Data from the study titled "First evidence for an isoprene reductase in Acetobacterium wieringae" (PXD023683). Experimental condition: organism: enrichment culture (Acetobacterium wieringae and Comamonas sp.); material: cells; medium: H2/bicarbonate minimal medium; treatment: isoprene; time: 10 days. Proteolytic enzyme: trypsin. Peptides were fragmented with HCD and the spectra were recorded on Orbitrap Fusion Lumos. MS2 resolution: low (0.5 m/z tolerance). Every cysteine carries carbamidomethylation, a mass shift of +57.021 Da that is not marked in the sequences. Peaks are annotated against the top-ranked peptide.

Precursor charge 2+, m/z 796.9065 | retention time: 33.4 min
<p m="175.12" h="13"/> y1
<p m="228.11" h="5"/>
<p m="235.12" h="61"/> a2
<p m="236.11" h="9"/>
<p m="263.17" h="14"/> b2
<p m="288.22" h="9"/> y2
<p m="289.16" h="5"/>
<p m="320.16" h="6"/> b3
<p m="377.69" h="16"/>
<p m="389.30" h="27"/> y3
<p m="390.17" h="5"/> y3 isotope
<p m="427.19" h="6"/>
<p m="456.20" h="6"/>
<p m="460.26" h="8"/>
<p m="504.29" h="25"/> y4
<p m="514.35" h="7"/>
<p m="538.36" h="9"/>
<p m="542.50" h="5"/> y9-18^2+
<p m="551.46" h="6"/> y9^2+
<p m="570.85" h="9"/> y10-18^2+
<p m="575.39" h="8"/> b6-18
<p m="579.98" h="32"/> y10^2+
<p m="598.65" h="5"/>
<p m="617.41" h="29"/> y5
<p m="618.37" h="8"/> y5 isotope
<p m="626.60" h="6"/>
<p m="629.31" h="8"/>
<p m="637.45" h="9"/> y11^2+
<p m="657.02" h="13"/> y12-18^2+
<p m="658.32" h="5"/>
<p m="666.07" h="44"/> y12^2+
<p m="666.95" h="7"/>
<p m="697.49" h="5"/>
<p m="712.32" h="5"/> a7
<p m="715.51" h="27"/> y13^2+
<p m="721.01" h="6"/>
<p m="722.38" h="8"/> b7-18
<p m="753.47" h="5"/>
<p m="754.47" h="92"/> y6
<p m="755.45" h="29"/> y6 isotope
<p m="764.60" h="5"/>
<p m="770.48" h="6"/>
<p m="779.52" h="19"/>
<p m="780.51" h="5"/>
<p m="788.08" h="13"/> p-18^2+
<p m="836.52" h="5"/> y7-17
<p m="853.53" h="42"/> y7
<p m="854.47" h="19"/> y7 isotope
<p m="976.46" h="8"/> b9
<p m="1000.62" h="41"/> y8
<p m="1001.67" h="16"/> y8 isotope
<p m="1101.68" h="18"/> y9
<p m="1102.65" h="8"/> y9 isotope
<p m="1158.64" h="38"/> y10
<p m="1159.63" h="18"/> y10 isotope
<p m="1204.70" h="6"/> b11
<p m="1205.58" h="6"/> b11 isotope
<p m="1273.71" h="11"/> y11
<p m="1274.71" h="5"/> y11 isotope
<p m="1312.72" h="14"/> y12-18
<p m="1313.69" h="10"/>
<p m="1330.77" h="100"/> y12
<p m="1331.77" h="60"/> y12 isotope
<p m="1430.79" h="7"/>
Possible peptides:
- YVGDGTFVHIDTIR: 0.99
Formula: C72H109N19O22 | Calculated monoisotopic mass: 1591.7995 Da | Precursor error: -0.6 ppm | Explained intensity: 84% | Backbone bonds with an ion: 13 of 13 | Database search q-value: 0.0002 | Order not fixed by the main ion series: none